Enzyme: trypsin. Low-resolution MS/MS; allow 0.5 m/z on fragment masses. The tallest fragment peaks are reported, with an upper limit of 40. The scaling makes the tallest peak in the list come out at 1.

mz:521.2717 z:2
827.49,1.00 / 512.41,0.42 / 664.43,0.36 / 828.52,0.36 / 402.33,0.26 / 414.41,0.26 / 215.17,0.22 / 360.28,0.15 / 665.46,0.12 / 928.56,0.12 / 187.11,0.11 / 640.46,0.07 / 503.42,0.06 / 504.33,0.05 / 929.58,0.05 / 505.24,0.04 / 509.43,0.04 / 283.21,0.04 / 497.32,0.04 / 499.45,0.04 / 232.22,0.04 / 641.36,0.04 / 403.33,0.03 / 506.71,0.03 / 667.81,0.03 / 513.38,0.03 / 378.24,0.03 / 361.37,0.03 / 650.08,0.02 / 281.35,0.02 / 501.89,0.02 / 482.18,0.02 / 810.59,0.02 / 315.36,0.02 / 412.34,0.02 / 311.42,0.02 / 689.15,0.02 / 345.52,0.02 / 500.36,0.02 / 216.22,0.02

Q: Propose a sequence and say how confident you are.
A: ITYFDGLGR
Confidence: almost certain

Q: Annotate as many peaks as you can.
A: {"187.11": "a2+", "215.17": "b2+", "232.22": "y2+", "360.28": "b3-H2O+", "361.37": "b3-H2O+ isotope", "378.24": "b3+", "402.33": "y4+", "403.33": "y4+ isotope", "414.41": "y7++", "497.32": "a4+", "499.45": "y5-H2O+", "512.41": "p-H2O++", "640.46": "b5+", "641.36": "b5+ isotope", "664.43": "y6+", "665.46": "y6+ isotope", "827.49": "y7+", "828.52": "y7+ isotope", "928.56": "y8+", "929.58": "y8+ isotope"}

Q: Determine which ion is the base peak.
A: m/z 827.49 = y7+; the last 7 residues (YFDGLGR), charge 1+.